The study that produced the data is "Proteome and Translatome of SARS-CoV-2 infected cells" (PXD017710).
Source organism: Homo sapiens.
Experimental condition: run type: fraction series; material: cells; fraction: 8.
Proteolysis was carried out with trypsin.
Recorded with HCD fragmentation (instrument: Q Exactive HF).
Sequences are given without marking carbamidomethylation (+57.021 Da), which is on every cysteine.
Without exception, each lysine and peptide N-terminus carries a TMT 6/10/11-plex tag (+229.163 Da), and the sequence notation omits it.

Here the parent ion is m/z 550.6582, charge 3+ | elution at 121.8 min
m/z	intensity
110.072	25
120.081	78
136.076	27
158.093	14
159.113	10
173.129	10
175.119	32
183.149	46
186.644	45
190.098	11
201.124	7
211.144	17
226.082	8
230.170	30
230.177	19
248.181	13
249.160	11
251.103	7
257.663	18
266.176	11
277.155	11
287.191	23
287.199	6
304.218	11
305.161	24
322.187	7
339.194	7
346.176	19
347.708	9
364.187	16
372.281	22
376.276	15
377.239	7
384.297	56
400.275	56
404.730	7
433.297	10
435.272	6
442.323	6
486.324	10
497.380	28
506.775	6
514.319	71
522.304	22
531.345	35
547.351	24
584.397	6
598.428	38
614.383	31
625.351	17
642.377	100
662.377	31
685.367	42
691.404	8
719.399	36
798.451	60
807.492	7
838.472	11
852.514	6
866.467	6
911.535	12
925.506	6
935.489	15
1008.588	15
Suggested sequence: GINQPIIYSIFR
Estimated confidence: confident, 99%
Formula: C75[13C]4H125N18[15N]O19
Precursor error: +1.5 ppm
Explained intensity: 61%
Backbone bonds with an ion: 11 of 11
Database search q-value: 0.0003
Taxon: Homo sapiens
Precursor neutral mass: 1648.953 Da
Residues whose order the peaks leave open: none
Explained peaks: 120.08: F immonium, 136.08: Y immonium, 158.09: y1-NH3, 173.13: int SI-CO, 175.12: y1, 183.15: int PI-CO, 201.12: int SI, 211.14: int PI, 230.17: cleaved tag, 249.16: int IY-CO, 251.10: int YS, 277.16: int IY, 287.19: b1, 305.16: y2-NH3, 322.19: y2, 346.18: int IYS-H2O, 364.19: int IYS, 372.28: a2, 400.28: b2, 435.27: y3, 486.32: a3, 514.32: b3, 522.30: y4, 614.38: a4, 625.35: b4-NH3, 642.38: b4, 685.37: y5, 798.45: y6, 852.51: b6, 911.54: y7, 1008.59: y8